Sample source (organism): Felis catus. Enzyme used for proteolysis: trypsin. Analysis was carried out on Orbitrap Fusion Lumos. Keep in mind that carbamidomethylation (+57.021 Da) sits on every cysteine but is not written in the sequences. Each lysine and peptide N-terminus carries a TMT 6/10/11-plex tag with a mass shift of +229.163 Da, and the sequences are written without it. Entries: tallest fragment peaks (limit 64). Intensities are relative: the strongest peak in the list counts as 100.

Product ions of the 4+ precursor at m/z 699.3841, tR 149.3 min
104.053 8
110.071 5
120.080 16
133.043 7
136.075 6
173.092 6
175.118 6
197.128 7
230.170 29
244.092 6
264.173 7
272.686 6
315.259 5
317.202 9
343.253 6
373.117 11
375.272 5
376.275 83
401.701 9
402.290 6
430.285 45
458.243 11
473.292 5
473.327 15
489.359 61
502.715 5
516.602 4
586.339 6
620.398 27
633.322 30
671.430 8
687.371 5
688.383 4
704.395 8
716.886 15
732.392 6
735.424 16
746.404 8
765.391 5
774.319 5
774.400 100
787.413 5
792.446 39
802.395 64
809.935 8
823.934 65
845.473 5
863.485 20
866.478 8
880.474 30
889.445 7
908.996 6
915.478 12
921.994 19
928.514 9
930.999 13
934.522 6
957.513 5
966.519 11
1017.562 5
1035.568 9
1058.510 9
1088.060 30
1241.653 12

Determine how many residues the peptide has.
The peptide has 19 residues.

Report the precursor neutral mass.
(m/z − 1.00728) × 4 = 2793.507 Da.

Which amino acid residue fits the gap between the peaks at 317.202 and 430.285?
The peaks are 113.083 apart, matching leucine or isoleucine (L/I) with residue mass 113.084.

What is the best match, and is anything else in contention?
SLPCDICKDVITAAGDMLK
Probability: 0.99
Lower-ranked matches: nothing close

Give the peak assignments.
[(376.28, "y1"), (489.36, "y2"), (620.40, "y3"), (735.42, "y4"), (792.45, "y5"), (863.49, "y6"), (934.52, "y7"), (1035.57, "y8"), (317.20, "b1"), (430.29, "b2"), (687.37, "b4"), (802.40, "b5"), (915.48, "b6"), (716.89, "b8^2+"), (774.40, "b9^2+"), (823.93, "b10^2+"), (880.47, "b11^2+"), (931.00, "b12^2+"), (966.52, "b13^2+"), (1088.06, "b16^2+"), (845.47, "y6-18"), (1017.56, "y8-18"), (765.39, "b9-18^2+"), (921.99, "b12-18^2+"), (957.51, "b13-18^2+"), (402.29, "a2"), (173.09, "int. TA"), (244.09, "int. AGD"), (373.12, "int. PCD"), (473.29, "int. KD"), (633.32, "int. CKD"), (732.39, "int. CKDV"), (746.40, "int. DICK"), (104.05, "M immonium"), (133.04, "C(cam) immonium"), (230.17, "intact tag")]

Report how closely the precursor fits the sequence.
Calc. m/z 699.3835, error +0.9 ppm.

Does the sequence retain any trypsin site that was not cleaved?
Yes, 1: after K8.

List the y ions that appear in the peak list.
y1, y2, y3, y4, y5, y6, y7 and y8.

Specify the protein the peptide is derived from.
Prosaposin (PSAP, A0ABI7YHN0), residues 107 to 125.